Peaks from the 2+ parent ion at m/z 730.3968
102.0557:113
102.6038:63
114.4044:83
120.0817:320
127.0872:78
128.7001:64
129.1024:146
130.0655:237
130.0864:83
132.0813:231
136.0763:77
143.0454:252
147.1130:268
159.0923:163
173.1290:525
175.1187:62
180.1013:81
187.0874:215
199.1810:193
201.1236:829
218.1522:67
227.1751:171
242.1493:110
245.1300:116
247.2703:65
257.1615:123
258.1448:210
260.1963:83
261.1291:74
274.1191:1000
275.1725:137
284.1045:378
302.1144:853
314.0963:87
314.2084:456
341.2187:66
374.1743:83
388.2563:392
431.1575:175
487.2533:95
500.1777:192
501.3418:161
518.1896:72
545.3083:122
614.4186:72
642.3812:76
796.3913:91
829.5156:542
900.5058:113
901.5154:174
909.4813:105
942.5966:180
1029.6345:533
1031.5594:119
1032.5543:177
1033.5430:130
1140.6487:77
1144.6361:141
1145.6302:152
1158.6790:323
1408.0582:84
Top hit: DWESLTNLLLQK
Match probability: 99%
Monoisotopic mass: 1458.7718 Da; Mass error: +4.9 ppm; Matched intensity: 64%; Bond coverage: 8 of 11; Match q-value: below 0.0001; Source protein: Cohesin subunit SA-3 (Stag3, O70576); Position in protein: 526-537; Measured neutral mass: 1458.779 Da; Order not shown by the fragments: D1-W2, T6-L8
Peak identities: 147.1130: y1+, 275.1725: y2+, 388.2563: y3+, 501.3418: y4+, 829.5156: y7+, 942.5966: y8+, 1029.6345: y9+, 1158.6790: y10+, 302.1144: b2+, 431.1575: b3+, 518.1896: b4+, 129.1024: y1-H2O+, 130.0864: y1-NH3+, 257.1615: y2-H2O+, 258.1448: y2-NH3+, 284.1045: b2-H2O+, 500.1777: b4-H2O+, 274.1191: a2+, 173.1290: int. SL-CO, 199.1810: int. LL-CO, 201.1236: int. SL, 227.1751: int. LL, 242.1493: int. LQ, 341.2187: int. NLL, 102.0557: E immonium, 159.0923: W immonium

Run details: Source species: Mus musculus. Proteolysis was carried out with trypsin. Spectra were recorded on Q Exactive Plus using HCD fragmentation.